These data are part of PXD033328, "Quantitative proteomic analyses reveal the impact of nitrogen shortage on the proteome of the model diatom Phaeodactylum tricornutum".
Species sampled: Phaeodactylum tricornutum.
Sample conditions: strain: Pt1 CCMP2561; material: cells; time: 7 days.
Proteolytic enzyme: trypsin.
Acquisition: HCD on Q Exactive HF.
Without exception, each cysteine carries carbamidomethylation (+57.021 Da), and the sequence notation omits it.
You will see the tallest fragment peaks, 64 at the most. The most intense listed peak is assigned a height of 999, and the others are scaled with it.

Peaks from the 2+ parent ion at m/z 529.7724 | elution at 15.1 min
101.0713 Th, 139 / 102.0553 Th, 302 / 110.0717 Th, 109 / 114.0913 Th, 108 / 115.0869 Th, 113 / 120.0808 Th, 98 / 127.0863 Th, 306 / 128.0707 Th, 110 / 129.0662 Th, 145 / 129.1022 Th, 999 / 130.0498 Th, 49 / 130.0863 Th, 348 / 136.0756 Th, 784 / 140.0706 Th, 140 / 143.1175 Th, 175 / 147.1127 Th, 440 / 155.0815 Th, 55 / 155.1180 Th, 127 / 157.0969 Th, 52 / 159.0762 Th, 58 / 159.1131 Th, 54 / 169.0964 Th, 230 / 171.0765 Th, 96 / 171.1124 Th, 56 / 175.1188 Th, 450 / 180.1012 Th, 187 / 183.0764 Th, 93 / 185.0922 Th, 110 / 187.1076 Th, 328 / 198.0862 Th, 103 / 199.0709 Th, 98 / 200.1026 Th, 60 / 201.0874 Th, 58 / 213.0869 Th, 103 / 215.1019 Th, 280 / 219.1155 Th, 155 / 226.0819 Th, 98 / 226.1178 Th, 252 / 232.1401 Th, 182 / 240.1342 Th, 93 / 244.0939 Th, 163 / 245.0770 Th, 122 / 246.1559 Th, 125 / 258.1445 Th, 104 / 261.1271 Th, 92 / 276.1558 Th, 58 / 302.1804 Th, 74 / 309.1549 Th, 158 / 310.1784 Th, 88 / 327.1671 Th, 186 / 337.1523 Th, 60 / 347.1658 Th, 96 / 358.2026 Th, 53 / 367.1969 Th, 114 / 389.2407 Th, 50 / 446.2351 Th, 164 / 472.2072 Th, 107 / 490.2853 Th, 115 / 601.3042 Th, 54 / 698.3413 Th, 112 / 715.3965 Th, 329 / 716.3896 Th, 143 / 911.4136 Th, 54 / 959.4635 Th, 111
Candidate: VDEPQTIEK
How sure: near certain
Modified residues: none
Calculated mass: 1057.5292 Da
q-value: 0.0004
From protein: Activator of Hsp90 ATPase AHSA1-like N-terminal domain-containing protein (PHATRDRAFT_47589, B7G468)
Location: 174-182
Species: Phaeodactylum tricornutum
Neutral mass: 1057.530 Da
Fragment assignments: y1 (147.1127), y2 (276.1558), y3 (389.2407), y4 (490.2853), y6 (715.3965), y6++ (358.2026), y8 (959.4635), b2 (215.1019), y1-H2O (129.1022), y1-NH3 (130.0863), y2-H2O (258.1445), a2 (187.1076), int PQT-H2O (309.1549), int PQT (327.1671), imm Q (101.0713), imm E (102.0553)